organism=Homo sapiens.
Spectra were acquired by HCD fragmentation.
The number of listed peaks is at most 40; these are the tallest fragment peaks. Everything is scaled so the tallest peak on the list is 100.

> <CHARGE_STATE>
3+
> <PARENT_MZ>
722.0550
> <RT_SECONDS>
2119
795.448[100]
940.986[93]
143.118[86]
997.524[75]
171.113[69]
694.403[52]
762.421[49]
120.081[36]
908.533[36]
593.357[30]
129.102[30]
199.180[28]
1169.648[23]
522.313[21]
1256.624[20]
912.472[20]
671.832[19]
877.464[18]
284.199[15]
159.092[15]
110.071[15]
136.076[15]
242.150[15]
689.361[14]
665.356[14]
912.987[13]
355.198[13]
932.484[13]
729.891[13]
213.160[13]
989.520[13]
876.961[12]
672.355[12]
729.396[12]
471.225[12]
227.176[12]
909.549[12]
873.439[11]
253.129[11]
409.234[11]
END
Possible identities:
1) AVLGANDPEKNFLTTAIRPH: secure
Modified residues: none
Chemical formula: C96H154N28O29
Share of listed intensity explained: 80%
Protein match: Sterol-4-alpha-carboxylate 3-dehydrogenase, decarboxylating (NSDHL, Q15738)
Taxon: Homo sapiens
Precursor neutral mass: 2163.143 Da
Fragment ions: 253.129 [y2] | 409.234 [y3] | 522.313 [y4] | 593.357 [y5] | 694.403 [y6] | 795.448 [y7] | 908.533 [y8] | 1169.648 [y10] | 762.421 [y13²⁺] | 876.961 [y15²⁺] | 912.472 [y16²⁺] | 940.986 [y17²⁺] | 997.524 [y18²⁺] | 665.356 [y18³⁺] | 171.113 [b2] | 284.199 [b3] | 1256.624 [b12] | 932.484 [y17-NH3²⁺] | 143.118 [a2] | 213.160 [VL internal] | 242.150 [LGA internal] | 355.198 [PEK internal] | 729.396 [PEKNFL internal] | 110.071 [Imm-H] | 120.081 [Imm-F] | 877.464 [y15²⁺ M+1]